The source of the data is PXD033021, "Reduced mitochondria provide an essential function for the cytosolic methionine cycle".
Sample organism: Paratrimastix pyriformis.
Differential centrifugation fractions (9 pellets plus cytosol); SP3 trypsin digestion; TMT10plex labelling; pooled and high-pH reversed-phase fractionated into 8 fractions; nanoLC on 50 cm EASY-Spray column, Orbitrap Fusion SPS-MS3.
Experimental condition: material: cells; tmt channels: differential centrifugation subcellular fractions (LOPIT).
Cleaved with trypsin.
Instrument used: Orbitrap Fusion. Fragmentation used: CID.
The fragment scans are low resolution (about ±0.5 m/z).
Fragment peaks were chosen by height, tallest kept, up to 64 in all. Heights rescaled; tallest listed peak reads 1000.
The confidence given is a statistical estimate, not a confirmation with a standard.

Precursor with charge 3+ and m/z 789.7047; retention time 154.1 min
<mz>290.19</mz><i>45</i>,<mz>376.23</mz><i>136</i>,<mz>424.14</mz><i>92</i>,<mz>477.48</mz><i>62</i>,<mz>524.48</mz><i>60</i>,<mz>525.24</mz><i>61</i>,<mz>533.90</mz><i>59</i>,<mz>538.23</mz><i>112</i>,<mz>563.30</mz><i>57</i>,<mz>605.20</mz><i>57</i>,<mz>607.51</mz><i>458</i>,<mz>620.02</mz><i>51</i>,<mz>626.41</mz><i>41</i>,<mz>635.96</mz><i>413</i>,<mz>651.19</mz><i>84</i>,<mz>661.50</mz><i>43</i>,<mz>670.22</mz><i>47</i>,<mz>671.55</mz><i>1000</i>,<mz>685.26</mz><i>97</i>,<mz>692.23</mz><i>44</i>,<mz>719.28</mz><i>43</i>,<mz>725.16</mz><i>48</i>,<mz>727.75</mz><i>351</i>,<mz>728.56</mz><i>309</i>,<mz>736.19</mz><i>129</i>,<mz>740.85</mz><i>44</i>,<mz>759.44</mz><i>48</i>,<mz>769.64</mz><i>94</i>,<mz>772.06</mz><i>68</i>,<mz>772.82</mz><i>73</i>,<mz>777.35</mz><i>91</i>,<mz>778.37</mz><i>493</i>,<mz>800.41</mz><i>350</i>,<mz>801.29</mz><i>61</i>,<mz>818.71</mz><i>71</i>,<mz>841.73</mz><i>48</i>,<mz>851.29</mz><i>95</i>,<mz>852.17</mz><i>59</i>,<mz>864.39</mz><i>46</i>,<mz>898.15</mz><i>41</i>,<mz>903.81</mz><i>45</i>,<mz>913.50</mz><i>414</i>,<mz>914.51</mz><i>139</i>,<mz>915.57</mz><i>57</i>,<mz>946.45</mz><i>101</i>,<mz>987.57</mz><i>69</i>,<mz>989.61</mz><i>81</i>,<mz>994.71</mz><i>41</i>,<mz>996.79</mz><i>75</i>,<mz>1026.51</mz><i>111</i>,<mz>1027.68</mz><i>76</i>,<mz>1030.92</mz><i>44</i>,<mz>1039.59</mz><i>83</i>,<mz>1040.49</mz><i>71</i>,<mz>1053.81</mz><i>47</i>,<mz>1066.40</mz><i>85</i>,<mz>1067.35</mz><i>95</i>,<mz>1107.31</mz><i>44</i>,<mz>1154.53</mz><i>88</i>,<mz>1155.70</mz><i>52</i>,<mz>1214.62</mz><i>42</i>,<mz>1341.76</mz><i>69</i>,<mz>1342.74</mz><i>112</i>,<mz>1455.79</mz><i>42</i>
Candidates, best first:
#1 (tmt)-AFDQC(cam)SQFGAILDM(ox)FTDR	near certain
PTMs: a TMT 6/10/11-plex tag on the N-terminus, carbamidomethylation on C5 and oxidation on M14 | Formula: C100[13C]4H156N25[15N]O33S2 | Bonds covered: 11 of 17 | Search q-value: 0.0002 | Species: Paratrimastix pyriformis | Neutral mass: 2366.092 Da
Ion assignments:
290.19,y2
538.23,y4
563.30,b3
607.51,b8^2+
635.96,b9^2+
651.19,y11^2+
671.55,b10^2+
685.26,y5
727.75,b11^2+
800.41,y6
801.29,y6 isotope
851.29,b5
852.17,b5 isotope
913.50,y7
914.51,y7 isotope
1026.51,y8
1027.68,y8 isotope
1039.59,b16^2+
1066.40,b7
1154.53,y10
1155.70,y10 isotope